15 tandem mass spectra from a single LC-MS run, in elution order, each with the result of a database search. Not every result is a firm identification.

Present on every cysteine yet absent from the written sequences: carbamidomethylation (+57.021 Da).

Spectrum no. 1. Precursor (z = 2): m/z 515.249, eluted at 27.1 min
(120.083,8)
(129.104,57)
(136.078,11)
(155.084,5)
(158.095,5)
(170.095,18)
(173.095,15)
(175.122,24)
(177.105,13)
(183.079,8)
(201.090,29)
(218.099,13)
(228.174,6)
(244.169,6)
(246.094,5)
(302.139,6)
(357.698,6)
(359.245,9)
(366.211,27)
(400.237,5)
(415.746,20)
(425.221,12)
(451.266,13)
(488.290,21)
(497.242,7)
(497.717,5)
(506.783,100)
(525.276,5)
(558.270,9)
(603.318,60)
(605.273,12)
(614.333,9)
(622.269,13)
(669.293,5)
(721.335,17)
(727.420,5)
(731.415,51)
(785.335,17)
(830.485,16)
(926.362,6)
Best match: GFREDYSR
How sure: probable
Lower-ranked matches: n/a
Bonds covered: 3 of 7
From protein: Ribosome biogenesis GTPase A (ylqF, A0AAW9JY83)
Organism: Carnobacterium maltaromaticum
Fragment matches: 175.12: y1; 177.11: a2; 425.22: y3; 605.27: b5; 136.08: imm. Y; 120.08: imm. F; 158.10: y1-NH3; 669.29: y5

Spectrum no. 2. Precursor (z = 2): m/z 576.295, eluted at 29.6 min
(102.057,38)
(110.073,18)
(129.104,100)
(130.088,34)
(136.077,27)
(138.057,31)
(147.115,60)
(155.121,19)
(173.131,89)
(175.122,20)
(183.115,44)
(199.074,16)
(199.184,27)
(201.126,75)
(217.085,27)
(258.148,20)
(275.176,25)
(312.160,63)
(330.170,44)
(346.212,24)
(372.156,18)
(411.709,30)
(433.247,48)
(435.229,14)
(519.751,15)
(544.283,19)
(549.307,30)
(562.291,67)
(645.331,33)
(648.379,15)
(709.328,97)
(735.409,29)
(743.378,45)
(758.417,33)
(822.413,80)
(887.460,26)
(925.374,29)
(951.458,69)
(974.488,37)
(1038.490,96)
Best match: LSELM[Oxidation]ESAQK
How sure: secure
Lower-ranked matches: n/a
Bonds covered: 9 of 9
From protein: M3 family oligoendopeptidase (RAK27_06750, A0AAW9JS55)
Organism: Carnobacterium maltaromaticum
Fragment matches: 129.10: y1-H2O; 709.33: y6; 1038.49: y9; 173.13: a2; 822.41: y7; 201.13: b2; 951.46: y8; 562.29: y5; 312.16: b3-H2O; 147.12: y1; 433.25: y4; 330.17: b3; 183.12: b2-H2O; 102.06: imm. E; 974.49: y9-CH4SO; 130.09: y1-NH3; 645.33: y6-CH4SO; 758.42: y7-CH4SO; 411.71: y7 2+; 217.09: int SE; 887.46: y8-CH4SO; 275.18: y2; 346.21: y3; 258.15: y2-NH3; 544.28: y5-H2O; 199.07: int SE-H2O; 519.75: y9 2+

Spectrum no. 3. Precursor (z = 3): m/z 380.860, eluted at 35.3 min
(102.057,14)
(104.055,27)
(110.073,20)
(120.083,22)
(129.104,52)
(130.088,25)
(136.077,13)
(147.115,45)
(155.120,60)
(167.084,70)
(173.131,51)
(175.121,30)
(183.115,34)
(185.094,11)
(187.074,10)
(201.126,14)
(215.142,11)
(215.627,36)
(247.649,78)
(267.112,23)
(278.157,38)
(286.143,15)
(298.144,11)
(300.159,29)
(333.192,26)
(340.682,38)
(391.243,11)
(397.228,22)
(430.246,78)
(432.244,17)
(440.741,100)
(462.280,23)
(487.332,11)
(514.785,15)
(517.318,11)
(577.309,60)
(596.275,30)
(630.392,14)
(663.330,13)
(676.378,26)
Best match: EMSLADYRR
How sure: probable
Lower-ranked matches: n/a
Bonds covered: 4 of 8
From protein: Isoleucine--tRNA ligase (ileS, A0AAW9KAK8)
Organism: Carnobacterium maltaromaticum
Fragment matches: 440.74: y7 2+; 247.65: y3 2+; 340.68: y5 2+; 175.12: y1; 104.06: imm. M; 102.06: a1; 663.33: y5-NH3; 136.08: imm. Y

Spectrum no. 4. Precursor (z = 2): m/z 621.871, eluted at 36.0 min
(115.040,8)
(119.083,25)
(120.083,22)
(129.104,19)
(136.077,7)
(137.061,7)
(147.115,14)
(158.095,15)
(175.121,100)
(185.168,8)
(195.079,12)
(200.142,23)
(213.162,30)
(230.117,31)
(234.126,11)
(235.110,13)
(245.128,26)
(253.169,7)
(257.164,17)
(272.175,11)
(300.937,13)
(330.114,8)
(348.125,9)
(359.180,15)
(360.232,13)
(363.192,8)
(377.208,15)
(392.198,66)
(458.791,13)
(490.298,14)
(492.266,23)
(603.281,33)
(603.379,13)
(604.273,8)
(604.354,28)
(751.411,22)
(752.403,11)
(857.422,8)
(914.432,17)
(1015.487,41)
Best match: IRNEETILVR
How sure: uncertain
Lower-ranked matches: n/a
Fragment matches: 175.12: y1; 257.16: y2-NH3; 158.10: y1-NH3; 253.17: b2-NH3

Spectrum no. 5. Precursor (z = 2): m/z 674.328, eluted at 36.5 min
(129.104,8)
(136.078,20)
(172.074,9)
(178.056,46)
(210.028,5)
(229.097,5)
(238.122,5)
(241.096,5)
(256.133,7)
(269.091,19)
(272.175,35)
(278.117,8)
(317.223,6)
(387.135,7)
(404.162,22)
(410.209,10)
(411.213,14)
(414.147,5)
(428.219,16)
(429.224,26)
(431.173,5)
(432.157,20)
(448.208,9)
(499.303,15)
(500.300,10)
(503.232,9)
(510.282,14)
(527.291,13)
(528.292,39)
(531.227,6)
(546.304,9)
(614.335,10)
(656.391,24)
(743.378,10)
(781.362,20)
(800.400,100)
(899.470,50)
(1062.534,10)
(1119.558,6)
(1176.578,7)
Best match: GNGGYVGEDNIPR
How sure: secure
Lower-ranked matches: n/a
Bonds covered: 9 of 12
From protein: 1,4-dihydroxy-2-naphthoyl-CoA synthase (menB, A0AAW9K414)
Organism: Carnobacterium maltaromaticum
Fragment matches: 800.40: y7; 899.47: y8; 272.18: y2; 432.16: b5-NH3; 136.08: imm. Y; 269.09: b4-NH3; 499.30: y4; 614.34: y5; 1062.53: y9; 743.38: y6; 172.07: b2; 278.12: int GGY; 1176.58: y11; 1119.56: y10; 531.23: b6-NH3; 229.10: b3; 431.17: b5-H2O

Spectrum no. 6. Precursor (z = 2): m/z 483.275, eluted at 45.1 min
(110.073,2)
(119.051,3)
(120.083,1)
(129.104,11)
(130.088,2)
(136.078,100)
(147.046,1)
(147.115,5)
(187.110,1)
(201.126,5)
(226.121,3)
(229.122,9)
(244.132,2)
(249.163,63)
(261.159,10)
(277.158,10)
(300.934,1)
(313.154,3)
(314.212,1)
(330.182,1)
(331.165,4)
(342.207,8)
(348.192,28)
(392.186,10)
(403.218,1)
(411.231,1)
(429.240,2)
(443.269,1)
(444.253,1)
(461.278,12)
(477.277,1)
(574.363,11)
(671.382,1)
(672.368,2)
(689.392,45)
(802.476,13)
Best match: YLDLISNK
How sure: secure
Lower-ranked matches: n/a
Bonds covered: 7 of 7
Fragment matches: 136.08: imm. Y; 249.16: a2; 689.39: y6; 348.19: y3; 802.48: y7; 461.28: y4; 574.36: y5; 129.10: y1-H2O; 277.16: b2; 392.19: b3; 261.16: y2; 229.12: int LD; 342.21: int LDL; 201.13: int IS; 147.12: y1; 331.17: y3-NH3; 244.13: y2-NH3; 672.37: y6-NH3; 130.09: y1-NH3; 429.24: int DLIS; 671.38: y6-H2O; 314.21: int LIS; 444.25: y4-NH3; 330.18: y3-H2O; 443.27: y4-H2O

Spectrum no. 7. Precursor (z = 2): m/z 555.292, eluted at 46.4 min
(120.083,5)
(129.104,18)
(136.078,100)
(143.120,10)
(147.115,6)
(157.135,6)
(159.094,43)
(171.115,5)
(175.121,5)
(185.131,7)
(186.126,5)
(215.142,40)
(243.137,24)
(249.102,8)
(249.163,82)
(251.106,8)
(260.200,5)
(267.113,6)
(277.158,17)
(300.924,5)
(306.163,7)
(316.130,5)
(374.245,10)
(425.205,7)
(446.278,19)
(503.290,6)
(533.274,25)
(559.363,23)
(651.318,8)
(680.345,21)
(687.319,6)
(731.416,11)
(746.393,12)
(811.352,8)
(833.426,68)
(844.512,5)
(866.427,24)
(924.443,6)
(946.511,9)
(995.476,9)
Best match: YLSGWENLK
How sure: secure
Lower-ranked matches: n/a
Bonds covered: 7 of 8
Fragment matches: 136.08: imm. Y; 249.16: a2; 833.43: y7; 159.09: imm. W; 129.10: y1-H2O; 277.16: b2; 746.39: y6; 374.25: y3; 946.51: y8; 147.12: y1; 503.29: y4; 260.20: y2
Apparently also in the isolation window: IEWFGSNGKA/2 at m/z 554.78, with 243.14: b2; 533.27: y6; 680.35: y7; 866.43: y8; 995.48: y9

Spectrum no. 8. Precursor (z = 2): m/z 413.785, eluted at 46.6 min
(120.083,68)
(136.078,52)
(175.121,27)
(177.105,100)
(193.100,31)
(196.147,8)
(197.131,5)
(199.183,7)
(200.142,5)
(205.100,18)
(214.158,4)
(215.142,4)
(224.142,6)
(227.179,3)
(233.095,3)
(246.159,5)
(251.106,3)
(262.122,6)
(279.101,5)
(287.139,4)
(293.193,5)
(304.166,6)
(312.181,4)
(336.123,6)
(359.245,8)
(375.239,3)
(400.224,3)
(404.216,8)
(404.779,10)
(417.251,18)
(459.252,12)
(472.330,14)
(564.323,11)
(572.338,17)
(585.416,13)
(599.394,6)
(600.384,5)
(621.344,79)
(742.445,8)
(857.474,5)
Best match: QLILIAR
How sure: probable
Lower-ranked matches: n/a
Bonds covered: 5 of 6
From protein: ABC transporter ATP-binding protein (RAK27_10870, A0AAW9K096)
Organism: Carnobacterium maltaromaticum
Fragment matches: 175.12: y1; 472.33: y4; 585.42: y5; 404.78: p-H2O 2+; 359.25: y3; 224.14: b2-H2O; 246.16: y2; 214.16: a2

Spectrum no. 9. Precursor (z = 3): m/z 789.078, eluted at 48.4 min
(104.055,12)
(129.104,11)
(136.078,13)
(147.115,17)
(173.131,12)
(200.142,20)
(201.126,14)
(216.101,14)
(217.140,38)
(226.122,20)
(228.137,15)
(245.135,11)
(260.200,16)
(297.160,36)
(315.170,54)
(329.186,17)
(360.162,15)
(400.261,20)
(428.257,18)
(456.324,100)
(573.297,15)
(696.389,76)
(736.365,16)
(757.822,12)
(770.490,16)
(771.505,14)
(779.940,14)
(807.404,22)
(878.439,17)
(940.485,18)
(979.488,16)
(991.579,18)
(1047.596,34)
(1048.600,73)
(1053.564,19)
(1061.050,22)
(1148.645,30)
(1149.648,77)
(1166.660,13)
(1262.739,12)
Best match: MLDLQRPIYQQTAAYGHFGR
How sure: probable
Lower-ranked matches: n/a
Bonds covered: 7 of 19
From protein: S-adenosylmethionine synthase (metK, A0AAW9K2M7)
Organism: Carnobacterium maltaromaticum
Fragment matches: 217.14: a2; 807.40: y7; 1061.05: y18 2+; 878.44: y8; 979.49: y9; 736.37: y6; 360.16: b3; 573.30: y5; 136.08: imm. Y; 104.06: imm. M; 245.14: b2

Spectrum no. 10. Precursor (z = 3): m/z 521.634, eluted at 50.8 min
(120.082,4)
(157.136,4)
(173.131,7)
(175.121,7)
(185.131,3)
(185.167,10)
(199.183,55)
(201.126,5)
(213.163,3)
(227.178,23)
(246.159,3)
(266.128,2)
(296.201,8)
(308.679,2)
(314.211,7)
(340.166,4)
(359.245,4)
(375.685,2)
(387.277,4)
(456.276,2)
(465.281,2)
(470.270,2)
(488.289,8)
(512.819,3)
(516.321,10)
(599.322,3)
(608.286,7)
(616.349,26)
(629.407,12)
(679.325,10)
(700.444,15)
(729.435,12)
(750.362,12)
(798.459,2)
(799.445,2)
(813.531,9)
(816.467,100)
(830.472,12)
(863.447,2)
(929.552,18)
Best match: HQVENAALALEVLR
How sure: secure
Lower-ranked matches: n/a
Bonds covered: 9 of 13
From protein: Dihydrofolate synthase/folylpolyglutamate synthase (RAK27_16295, A0AAW9K7N2)
Organism: Carnobacterium maltaromaticum
Fragment matches: 700.44: y6; 750.36: b7; 629.41: y5; 679.33: b6; 516.32: y4; 813.53: y7; 175.12: y1; 608.29: b5; 387.28: y3; 340.17: b6 2+; 375.69: b7 2+; 863.45: b8; 266.13: b2

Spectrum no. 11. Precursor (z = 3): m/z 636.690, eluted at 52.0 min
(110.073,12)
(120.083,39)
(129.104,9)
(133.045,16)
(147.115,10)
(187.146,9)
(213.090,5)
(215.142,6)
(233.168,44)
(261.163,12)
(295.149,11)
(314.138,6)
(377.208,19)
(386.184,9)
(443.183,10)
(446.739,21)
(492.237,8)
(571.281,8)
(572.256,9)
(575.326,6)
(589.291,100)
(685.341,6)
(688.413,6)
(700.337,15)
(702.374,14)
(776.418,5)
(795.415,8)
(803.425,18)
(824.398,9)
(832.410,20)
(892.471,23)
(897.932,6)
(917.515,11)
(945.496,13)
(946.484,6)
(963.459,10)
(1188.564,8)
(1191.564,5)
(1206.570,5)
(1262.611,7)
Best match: KFEGIITQVPPMYSAVK
How sure: probable
Lower-ranked matches: n/a
Bonds covered: 6 of 16
From protein: tRNA pseudouridine synthase B (truB, A0AAW9K0R4)
Organism: Carnobacterium maltaromaticum
Fragment matches: 120.08: imm. F; 892.47: y8; 446.74: y8 2+; 917.52: b8; 147.12: y1; 129.10: y1-H2O; 795.42: y7; 575.33: b5; 688.41: b6
Apparently also in the isolation window: LFTFHADICTLPDTEK/3 at m/z 636.65, with 261.16: b2; 377.21: y3; 492.24: y4; 589.29: y5; 702.37: y6; 803.43: y7; 832.41: b7; 945.50: b8; 963.46: y8; 1191.56: y10; 1206.57: b10; 1262.61: y11

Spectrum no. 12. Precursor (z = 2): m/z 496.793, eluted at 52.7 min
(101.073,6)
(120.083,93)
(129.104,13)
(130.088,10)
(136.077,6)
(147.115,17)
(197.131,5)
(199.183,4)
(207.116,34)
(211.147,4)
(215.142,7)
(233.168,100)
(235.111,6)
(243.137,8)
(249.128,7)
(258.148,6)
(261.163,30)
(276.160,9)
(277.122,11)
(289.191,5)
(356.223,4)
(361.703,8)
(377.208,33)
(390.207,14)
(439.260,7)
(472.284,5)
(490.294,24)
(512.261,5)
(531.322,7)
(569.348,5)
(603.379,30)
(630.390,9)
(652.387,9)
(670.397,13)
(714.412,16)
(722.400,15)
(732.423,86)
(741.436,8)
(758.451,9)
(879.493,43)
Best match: LFEILTEK
How sure: secure
Lower-ranked matches: n/a
Bonds covered: 7 of 7
From protein: ABC transporter ATP-binding protein (RAK27_05950, A0AAW9JSC8)
Organism: Carnobacterium maltaromaticum
Fragment matches: 233.17: a2; 120.08: imm. F; 732.42: y6; 879.49: y7; 377.21: y3; 261.16: b2; 603.38: y5; 490.29: y4; 147.12: y1; 714.41: y6-H2O; 390.21: b3; 129.10: y1-H2O; 277.12: int FE; 130.09: y1-NH3; 276.16: y2; 243.14: int EI; 215.14: int LT; 249.13: int FE-CO; 258.15: y2-H2O; 197.13: int LT-H2O; 472.28: y4-H2O; 356.22: int EIL
Apparently also in the isolation window: RILGETVPLMSFK/3 at m/z 497.63, with 512.26: y4; 569.35: b5; 670.40: b6; 722.40: y6

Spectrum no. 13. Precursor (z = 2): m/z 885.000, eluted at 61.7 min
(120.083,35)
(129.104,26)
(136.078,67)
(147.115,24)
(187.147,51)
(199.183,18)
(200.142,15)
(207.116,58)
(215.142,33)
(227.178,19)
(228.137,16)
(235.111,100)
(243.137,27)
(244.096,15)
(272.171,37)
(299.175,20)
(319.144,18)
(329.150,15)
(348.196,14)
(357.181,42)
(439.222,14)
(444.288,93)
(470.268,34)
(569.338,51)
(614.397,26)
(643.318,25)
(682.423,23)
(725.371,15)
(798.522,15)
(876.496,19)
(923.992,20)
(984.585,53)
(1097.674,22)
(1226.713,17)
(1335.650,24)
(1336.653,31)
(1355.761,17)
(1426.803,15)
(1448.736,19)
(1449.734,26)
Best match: TIGAAEELGEALGLPSLK
How sure: secure
Lower-ranked matches: n/a
Bonds covered: 10 of 17
From protein: UvrABC system protein C (uvrC, A0AAW9JQI7)
Organism: Carnobacterium maltaromaticum
Fragment matches: 444.29: y4; 984.59: y10; 187.15: a2; 215.14: b2; 614.40: y6; 129.10: y1-H2O; 147.12: y1; 1097.67: y11; 1226.71: y12; 1355.76: y13; 798.52: y8; 329.15: int GAAE; 1426.80: y14

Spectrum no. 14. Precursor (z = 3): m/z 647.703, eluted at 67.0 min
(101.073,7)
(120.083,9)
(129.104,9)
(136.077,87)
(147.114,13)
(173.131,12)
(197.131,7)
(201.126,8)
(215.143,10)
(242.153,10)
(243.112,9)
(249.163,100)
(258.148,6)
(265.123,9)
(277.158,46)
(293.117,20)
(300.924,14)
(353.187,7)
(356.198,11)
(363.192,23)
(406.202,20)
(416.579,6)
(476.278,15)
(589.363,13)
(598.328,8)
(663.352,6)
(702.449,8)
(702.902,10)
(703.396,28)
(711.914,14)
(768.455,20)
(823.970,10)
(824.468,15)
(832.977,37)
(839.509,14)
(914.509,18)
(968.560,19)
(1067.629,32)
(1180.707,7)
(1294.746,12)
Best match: IYEIQNIVEHILLSEK
How sure: secure
Lower-ranked matches: n/a
Bonds covered: 14 of 15
From protein: Anaerobic ribonucleoside-triphosphate reductase (nrdD, A0AAW9K2U6)
Organism: Carnobacterium maltaromaticum
Fragment matches: 249.16: a2; 136.08: imm. Y; 277.16: b2; 832.98: y14 2+; 1067.63: y9; 703.40: y12-NH3 2+; 363.19: y3; 293.12: int YE; 768.46: y13 2+; 406.20: b3; 968.56: y8; 914.51: y15 2+; 824.47: b14-H2O 2+; 476.28: y4; 839.51: y7; 711.91: y12 2+; 589.36: y5; 147.11: y1; 173.13: int LS-CO; 1294.75: y11; 356.20: int IQN; 242.15: int IQ; 702.90: y12-H2O 2+; 823.97: y14-H2O 2+; 129.10: y1-H2O; 243.11: int QN; 265.12: int YE-CO; 201.13: int LS; 702.45: y6; 1180.71: y10; 101.07: imm. Q; 258.15: y2-H2O

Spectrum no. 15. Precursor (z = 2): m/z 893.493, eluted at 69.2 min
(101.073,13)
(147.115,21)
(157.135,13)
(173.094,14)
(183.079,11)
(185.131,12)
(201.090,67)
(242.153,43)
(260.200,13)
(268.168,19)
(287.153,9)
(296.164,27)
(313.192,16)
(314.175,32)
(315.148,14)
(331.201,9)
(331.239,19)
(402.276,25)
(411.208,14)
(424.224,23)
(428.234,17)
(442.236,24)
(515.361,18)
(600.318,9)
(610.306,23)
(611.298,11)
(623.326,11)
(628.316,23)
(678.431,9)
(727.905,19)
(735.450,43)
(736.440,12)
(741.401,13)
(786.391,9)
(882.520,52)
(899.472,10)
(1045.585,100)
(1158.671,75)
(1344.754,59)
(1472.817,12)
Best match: EAIQWLYFGYLAAIK
How sure: secure
Lower-ranked matches: n/a
Bonds covered: 13 of 14
Fragment matches: 1045.59: y9; 1158.67: y10; 201.09: b2; 1344.75: y11; 882.52: y8; 242.15: int IQ; 735.45: y7; 314.18: b3; 296.16: b3-H2O; 402.28: y4; 442.24: b4; 628.32: b5; 424.22: b4-H2O; 610.31: b5-H2O; 147.12: y1; 331.24: y3; 515.36: y5; 428.23: int IQW; 313.19: int AIQ; 315.15: int QW; 173.09: a2; 741.40: b6; 260.20: y2; 101.07: imm. Q; 157.14: int AI-CO; 1472.82: y12; 185.13: int AI; 183.08: b2-H2O; 287.15: int QW-CO; 678.43: y6; 600.32: a5

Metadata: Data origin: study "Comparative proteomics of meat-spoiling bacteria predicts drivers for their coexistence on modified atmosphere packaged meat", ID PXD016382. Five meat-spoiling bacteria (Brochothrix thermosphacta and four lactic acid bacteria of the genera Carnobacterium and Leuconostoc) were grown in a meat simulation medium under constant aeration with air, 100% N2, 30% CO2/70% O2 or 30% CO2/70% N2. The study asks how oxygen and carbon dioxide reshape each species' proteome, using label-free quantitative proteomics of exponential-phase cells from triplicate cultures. Sample conditions: material: bacterial cells; medium: meat simulation medium; time: exponential growth phase. Protease: trypsin. MS instrument: Q Exactive HF-X | fragmentation: HCD.